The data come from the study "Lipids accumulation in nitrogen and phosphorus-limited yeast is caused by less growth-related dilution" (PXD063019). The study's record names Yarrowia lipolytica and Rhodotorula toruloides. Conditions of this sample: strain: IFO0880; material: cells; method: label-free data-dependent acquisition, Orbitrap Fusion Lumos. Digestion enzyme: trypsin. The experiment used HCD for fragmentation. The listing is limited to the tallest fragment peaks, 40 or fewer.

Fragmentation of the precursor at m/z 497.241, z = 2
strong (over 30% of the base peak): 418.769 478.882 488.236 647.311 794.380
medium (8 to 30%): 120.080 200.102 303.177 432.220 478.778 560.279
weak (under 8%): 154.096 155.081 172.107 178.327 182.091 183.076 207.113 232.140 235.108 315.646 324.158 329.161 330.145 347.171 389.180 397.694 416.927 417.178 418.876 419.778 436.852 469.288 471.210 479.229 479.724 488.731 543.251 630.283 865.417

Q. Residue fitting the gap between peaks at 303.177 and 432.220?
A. It works out to 129.043, which fits glutamate (E) (residue mass 129.043).

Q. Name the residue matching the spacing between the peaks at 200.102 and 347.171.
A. Measured gap 147.069 versus residue mass 147.068: a match to phenylalanine (F).

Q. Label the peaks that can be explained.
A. {"232.14": "y2 +GR", "303.18": "y3 +A", "432.22": "y4 +E", "560.28": "y5 +Q", "647.31": "y6 +S", "324.16": "y6++", "794.38": "y7 +F", "397.69": "y7++", "865.42": "y8 +A", "200.10": "b2 +QA", "347.17": "b3 +F", "543.25": "y5-NH3", "630.28": "y6-NH3", "315.65": "y6-NH3++", "389.18": "y7-NH3++", "182.09": "b2-H2O", "183.08": "b2-NH3", "329.16": "b3-H2O", "330.15": "b3-NH3", "417.18": "b4-NH3", "172.11": "a2", "488.24": "parent-H2O++", "488.73": "parent-NH3++", "207.11": "FS-CO internal", "235.11": "FS internal", "120.08": "imm F"}

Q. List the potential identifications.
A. QAFSQEAGR - near certain

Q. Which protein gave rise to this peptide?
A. RHTO0S03e04522g1_1 (RHTO0S_03e04522g, A0A061ALX0, Rhodotorula toruloides), residues 526 to 534; it is shared, with other genes numbering 1.

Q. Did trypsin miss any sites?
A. No missed cleavages.